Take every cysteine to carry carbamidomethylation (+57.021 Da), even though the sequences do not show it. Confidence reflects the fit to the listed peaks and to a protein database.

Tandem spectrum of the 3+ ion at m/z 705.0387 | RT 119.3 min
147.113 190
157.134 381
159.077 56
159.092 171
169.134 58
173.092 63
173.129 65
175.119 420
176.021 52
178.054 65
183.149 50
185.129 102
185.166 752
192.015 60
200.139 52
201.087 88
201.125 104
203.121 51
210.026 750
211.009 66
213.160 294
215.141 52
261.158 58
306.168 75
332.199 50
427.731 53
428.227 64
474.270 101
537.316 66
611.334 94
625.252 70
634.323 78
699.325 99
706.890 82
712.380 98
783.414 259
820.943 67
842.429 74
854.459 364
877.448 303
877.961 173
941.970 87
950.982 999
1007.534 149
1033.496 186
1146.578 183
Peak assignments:
175.119	y1
474.270	y4
611.334	y5
306.168	y5²⁺
712.380	y6
783.414	y7
854.459	y8
427.731	y8²⁺
877.448	y16²⁺
950.982	y17²⁺
634.323	y17³⁺
1007.534	y18²⁺
213.160	b2
1033.496	b9
1146.578	b10
941.970	y17-H2O²⁺
185.166	a2
157.134	int. LA-CO
173.092	int. AT
185.129	int. LA
332.199	int. IFA
Leading candidate: VIFATDRDDLLAATHALDR [99%]
PTMs: none
Elemental formula: C92H149N27O30
Monoisotopic mass: 2112.0964 Da
Intensity explained: 65%
Cleavages seen: 11 of 18
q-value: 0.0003
Precursor neutral mass: 2112.094 Da

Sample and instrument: Proteins were proteolysed with trypsin. Instrument: Q Exactive.